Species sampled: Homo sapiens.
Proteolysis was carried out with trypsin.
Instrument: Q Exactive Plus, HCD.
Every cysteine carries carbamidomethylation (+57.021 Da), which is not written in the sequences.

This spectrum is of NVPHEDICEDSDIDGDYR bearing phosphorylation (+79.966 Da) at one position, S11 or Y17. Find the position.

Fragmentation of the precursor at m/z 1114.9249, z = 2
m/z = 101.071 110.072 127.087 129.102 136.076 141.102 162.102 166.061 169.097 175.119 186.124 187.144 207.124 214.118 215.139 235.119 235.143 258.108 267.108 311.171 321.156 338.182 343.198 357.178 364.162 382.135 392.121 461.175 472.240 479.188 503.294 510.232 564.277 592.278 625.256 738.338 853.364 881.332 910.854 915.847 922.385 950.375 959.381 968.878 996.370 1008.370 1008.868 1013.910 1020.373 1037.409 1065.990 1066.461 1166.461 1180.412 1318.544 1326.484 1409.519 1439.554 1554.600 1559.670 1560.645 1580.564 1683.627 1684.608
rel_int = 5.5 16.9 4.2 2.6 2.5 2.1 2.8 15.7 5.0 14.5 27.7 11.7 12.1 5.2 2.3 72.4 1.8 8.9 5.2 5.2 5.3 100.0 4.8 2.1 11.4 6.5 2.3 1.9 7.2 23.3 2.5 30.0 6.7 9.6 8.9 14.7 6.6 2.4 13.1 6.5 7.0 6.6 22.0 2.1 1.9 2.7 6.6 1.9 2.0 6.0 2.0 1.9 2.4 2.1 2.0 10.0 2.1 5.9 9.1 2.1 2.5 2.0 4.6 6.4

S11, not Y17, is consistent with y2 at 338.182, y4 at 510.232 and y6 at 738.338. The modification sits at S11, so the peptide is NVPHEDICEDS(+79.97)DIDGDYR.

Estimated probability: 0.99
Marked peaks:
175.119 y1
338.182 y2
510.232 y4
625.256 y5
738.338 y6
853.364 y7
1020.373 y8
1008.370 y16(2+)
214.118 b2
311.171 b3
321.156 y2-NH3
922.385 y8-H3PO4
1037.409 y9-H3PO4
1166.461 y10-H3PO4
1326.484 y11-H3PO4
1439.554 y12-H3PO4
1554.600 y13-H3PO4
1683.627 y14-H3PO4
910.854 y15-H3PO4(2+)
959.381 y16-H3PO4(2+)
186.124 a2
207.124 internal-PH-CO
235.119 internal-PH
267.108 internal-HE
364.162 internal-PHE
382.135 internal-HED
479.188 internal-PHED
110.072 imm H
136.076 imm Y